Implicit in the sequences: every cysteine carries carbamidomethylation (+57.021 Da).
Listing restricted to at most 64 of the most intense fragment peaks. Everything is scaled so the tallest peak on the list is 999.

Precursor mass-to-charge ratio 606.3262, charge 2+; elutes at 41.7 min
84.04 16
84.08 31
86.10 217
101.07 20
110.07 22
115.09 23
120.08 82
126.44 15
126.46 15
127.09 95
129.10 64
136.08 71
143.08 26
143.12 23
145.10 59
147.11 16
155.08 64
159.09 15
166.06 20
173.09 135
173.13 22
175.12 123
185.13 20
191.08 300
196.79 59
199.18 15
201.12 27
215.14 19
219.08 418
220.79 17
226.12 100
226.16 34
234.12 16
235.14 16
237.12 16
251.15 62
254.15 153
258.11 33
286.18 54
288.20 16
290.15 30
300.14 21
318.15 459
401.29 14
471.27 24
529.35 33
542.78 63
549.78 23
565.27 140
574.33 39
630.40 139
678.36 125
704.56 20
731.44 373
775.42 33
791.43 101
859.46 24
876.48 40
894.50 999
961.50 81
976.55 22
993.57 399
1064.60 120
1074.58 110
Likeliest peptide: M(ox)AVYTTQLLR - very strong, 99%
Mass error: -0.1 ppm | Bond coverage: 9 of 9 | Organism: Sordaria macrospora | Neutral mass: 1210.638 Da | Order not fixed by the main ion series: none
Peaks accounted for: 175.12 (y1 +R); 288.20 (y2 +L); 401.29 (y3 +L); 529.35 (y4 +Q); 630.40 (y5 +T); 731.44 (y6 +T); 894.50 (y7 +Y); 993.57 (y8 +V); 1064.60 (y9 +A); 219.08 (b2 +M(ox)A); 318.15 (b3 +V); 876.48 (y7-H2O); 976.55 (y8-NH3); 155.08 (b2-CH4SO); 254.15 (b3-CH4SO); 300.14 (b3-H2O); 191.08 (a2); 290.15 (a3); 574.33 (p-CH4SO++); 84.04 (imm Q-NH3); 86.10 (imm L/I); 101.07 (imm Q); 136.08 (imm Y)

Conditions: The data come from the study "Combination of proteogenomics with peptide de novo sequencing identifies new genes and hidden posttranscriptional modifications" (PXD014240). The sample derives from Sordaria macrospora. Experimental condition: strain: R19027 (wild type); genotype: wild type; genome: PRJNA391581; material: mycelium; time: 7 days; medium: BMM liquid medium; method: trypsin digestion, pH 8. Peptides were produced with trypsin as the protease.